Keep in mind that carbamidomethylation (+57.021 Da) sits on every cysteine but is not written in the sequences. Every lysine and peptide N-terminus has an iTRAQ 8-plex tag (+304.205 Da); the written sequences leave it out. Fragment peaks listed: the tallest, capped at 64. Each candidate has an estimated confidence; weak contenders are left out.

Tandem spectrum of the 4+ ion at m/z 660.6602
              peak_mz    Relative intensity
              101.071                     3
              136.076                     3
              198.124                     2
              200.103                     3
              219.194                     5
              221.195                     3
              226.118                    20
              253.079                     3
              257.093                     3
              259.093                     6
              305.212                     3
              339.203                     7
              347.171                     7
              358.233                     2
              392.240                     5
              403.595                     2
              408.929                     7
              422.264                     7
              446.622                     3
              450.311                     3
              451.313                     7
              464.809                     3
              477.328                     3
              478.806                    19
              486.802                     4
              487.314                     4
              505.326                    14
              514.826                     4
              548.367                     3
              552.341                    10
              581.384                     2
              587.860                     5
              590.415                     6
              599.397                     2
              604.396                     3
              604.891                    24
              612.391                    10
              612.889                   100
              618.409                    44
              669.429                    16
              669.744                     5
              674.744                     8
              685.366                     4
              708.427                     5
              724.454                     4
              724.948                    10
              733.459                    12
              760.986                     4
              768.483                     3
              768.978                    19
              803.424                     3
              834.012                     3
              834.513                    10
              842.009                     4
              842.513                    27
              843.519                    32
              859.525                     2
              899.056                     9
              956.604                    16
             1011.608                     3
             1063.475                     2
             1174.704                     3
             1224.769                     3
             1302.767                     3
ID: SLLPQIFAQLP[+15.9949]VEKK, probability 0.60
Ion assignments: 612.89 y5++; 618.41 b3; 843.52 b5; 842.51 y9++; 226.12 PQ internal; 768.98 y8++; 956.60 b6; 669.43 y6++; 505.33 b2; 733.46 y7++; 724.95 y7-NH3++; 899.06 y10++; 674.74 y12+++; 408.93 y5+++; 347.17 FAQ internal; 339.20 LPQ internal; 451.31 y1; 590.42 a3; 392.24 b1; 724.45 y7-H2O++; 685.37 PQIFAQ internal; 487.31 b2-H2O; 1011.61 y12++; 1302.77 b9; 200.10 AQ internal; 1174.70 b8; 446.62 y6+++; 101.07 immonium Q; 305.21 cleaved tag; 477.33 a2; 1224.77 y5; 198.12 PQ-CO internal

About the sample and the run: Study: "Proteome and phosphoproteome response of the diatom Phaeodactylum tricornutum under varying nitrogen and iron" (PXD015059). Species: Phaeodactylum tricornutum. The protein sample was treated with trypsin for digestion. The instrument used was LTQ Orbitrap Velos.